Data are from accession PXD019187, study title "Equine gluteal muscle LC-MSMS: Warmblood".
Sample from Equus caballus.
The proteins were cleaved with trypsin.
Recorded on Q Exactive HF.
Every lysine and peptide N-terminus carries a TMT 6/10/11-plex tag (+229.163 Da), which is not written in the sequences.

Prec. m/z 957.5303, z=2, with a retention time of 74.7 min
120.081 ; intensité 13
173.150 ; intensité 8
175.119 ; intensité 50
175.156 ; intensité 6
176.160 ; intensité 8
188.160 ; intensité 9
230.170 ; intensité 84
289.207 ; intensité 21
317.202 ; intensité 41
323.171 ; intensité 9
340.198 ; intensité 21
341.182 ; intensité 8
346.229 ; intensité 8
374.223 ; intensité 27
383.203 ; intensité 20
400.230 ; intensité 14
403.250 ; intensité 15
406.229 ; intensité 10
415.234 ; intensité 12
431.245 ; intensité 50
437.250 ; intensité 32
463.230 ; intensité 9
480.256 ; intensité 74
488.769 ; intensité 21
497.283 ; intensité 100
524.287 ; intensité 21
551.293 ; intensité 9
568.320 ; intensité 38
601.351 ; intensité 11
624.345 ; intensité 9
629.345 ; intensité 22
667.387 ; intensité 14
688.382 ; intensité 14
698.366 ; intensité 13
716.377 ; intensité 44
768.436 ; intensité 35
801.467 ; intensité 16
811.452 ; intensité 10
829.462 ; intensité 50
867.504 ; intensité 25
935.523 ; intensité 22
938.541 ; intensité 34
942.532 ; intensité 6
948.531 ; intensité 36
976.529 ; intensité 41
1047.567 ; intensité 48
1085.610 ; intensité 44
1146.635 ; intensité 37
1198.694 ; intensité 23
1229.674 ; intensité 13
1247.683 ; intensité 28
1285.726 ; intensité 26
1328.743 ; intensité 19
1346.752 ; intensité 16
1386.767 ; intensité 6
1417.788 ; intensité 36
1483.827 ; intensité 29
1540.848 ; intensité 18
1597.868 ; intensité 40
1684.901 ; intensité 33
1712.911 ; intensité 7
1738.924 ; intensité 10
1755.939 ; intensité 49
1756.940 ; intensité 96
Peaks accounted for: 497.283 y5, 230.170 cleaved tag, 480.256 y5-NH3, 175.119 y1, 431.245 b3, 829.462 b7, 1047.567 b9, 1085.610 y11, 716.377 b6, 976.529 b8, 317.202 b1, 1597.868 y17, 568.320 y6, 1146.635 b10, 948.531 precursor-H2O++, 1417.788 b13, 768.436 y8, 938.541 y10, 1483.827 y15, 1247.683 b11, 374.223 b2, 1285.726 y13, 867.504 y9, 1198.694 y12, 629.345 b5, 289.207 a1, 383.203 y4-NH3, 1328.743 b12-H2O, 1540.848 y16, 801.467 a7, 1346.752 b12, 403.250 a3, 667.387 y7, 400.230 y4, 688.382 a6, 120.081 imm. F, 1229.674 b11-H2O, 698.366 b6-H2O, 601.351 a5, 811.452 b7-H2O, 323.171 APPG internal, 551.293 y6-NH3, 346.229 a2, 1386.767 y14
Putative peptide: SGGPTSLFAVTVAPPGAR [confident]
Explained intensity: 77%; Bonds covered: 15 of 17; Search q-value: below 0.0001; Protein match: Heterogeneous nuclear ribonucleoprotein U (HNRNPU, A0A9L0RMH2); Organism: Equus caballus; Observed mass: 1913.046 Da; Residues the ladder does not order: P15-A17